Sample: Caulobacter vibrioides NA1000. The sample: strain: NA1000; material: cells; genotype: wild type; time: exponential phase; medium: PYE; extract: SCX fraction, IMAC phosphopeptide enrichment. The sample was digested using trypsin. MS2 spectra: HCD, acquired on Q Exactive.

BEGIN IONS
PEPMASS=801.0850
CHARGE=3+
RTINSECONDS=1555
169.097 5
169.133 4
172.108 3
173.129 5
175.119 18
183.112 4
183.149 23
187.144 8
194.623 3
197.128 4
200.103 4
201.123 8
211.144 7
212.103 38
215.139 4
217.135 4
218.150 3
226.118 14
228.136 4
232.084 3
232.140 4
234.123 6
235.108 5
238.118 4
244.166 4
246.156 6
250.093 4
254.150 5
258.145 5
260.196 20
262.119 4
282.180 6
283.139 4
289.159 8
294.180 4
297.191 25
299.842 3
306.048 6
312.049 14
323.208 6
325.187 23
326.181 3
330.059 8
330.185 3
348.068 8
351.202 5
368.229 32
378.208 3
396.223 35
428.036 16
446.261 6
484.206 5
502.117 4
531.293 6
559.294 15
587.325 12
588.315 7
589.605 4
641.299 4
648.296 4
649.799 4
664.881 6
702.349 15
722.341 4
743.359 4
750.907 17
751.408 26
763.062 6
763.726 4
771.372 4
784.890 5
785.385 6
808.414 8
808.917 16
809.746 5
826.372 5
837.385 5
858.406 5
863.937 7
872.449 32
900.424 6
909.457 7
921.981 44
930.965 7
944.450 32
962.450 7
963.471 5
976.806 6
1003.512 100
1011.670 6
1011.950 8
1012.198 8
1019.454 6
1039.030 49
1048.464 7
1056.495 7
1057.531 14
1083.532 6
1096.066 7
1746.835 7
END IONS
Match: GGPLAYVQDGDVIRVNAETGELK
P(correct): 0.90
Mods: none; Chemical formula: C104H169N29O36; Monoisotopic mass: 2400.2285 Da; Mass error: +1.9 ppm; Matched intensity: 47%; Backbone bonds with an ion: 10 of 22; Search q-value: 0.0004; Organism: Caulobacter vibrioides; Order not shown by the fragments: G1-P3, G10-D11, V12-T19, G20-E21, L22-K23
Fragment ions:
y2	260.196
y4	446.261
y12++	664.881
y14++	750.907
y15++	808.414
y16++	872.449
y17++	921.981
y18++	1003.512
y19++	1039.030
b3	212.103
b4	325.187
b5	396.223
y16-NH3++	863.937
a4	297.191
a5	368.229
internal PLA	282.180
y14++ M+1	751.408
y15++ M+1	808.917